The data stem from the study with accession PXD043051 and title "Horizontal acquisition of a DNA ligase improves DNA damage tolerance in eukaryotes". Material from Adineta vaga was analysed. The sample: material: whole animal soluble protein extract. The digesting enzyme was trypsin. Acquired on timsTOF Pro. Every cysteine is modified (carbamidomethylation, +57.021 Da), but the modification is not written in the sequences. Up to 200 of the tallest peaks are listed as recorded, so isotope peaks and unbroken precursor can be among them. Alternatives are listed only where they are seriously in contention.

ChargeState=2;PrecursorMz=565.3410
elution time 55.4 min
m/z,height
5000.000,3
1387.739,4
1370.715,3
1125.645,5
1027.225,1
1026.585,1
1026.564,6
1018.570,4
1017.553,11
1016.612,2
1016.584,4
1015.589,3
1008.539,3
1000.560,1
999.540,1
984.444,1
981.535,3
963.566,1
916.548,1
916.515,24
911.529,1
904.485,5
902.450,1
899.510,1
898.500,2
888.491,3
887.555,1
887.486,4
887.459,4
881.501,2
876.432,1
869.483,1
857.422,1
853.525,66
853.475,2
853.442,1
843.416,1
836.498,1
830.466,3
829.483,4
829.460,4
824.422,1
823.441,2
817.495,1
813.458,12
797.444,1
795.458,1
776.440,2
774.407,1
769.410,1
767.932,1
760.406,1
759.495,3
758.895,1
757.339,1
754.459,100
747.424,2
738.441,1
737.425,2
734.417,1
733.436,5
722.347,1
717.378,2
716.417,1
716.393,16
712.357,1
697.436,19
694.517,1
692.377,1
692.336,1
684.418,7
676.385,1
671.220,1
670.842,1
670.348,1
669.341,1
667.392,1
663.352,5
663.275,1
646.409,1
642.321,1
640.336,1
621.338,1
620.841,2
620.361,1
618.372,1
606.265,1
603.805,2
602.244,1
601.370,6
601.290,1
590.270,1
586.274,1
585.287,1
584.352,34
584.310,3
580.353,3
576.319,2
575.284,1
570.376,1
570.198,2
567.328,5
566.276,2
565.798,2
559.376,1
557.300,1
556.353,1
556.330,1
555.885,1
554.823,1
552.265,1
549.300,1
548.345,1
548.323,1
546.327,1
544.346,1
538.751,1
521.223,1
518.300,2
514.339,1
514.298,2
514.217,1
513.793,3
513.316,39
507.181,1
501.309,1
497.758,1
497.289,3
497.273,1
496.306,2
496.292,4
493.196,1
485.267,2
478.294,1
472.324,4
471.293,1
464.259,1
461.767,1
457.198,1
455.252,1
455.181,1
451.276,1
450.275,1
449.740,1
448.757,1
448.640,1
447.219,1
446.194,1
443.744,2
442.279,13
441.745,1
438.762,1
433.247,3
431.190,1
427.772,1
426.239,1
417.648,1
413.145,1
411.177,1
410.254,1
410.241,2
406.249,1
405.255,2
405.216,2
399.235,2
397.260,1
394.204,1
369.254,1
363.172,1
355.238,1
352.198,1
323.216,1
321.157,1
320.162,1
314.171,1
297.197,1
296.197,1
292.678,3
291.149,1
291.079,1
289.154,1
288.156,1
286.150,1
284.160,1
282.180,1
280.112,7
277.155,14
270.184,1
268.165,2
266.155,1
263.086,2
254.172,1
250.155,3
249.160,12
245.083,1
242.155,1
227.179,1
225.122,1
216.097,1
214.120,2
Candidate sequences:
#1 LYVGLAPLQR: 0.99
PTMs: none
Monoisotopic mass: 1128.6655 Da
Precursor mass error: +1.7 ppm
Backbone bonds with an ion: 6 of 9
Observed mass: 1128.667 Da
Ions assigned: y7+ at 754.459 | y8+ at 853.525 | y4+ at 513.316 | y5+ at 584.352 | y6+ at 697.436 | b2+ at 277.155 | a2+ at 249.160 | y5-NH3+ at 567.328 | y4-NH3+ at 496.292 | y9+ at 1016.584 | y5++ at 292.678 | b4+ at 433.247 | int APLQ at 410.241 | y7-NH3+ at 737.425 | y3-NH3+ at 399.235 | int LAP at 282.180 | int YVG at 320.162 | b5+ at 546.327 | y8-NH3+ at 836.498 | precursor-H2O++ at 556.330 | int VGL at 270.184 | y2-NH3+ at 286.150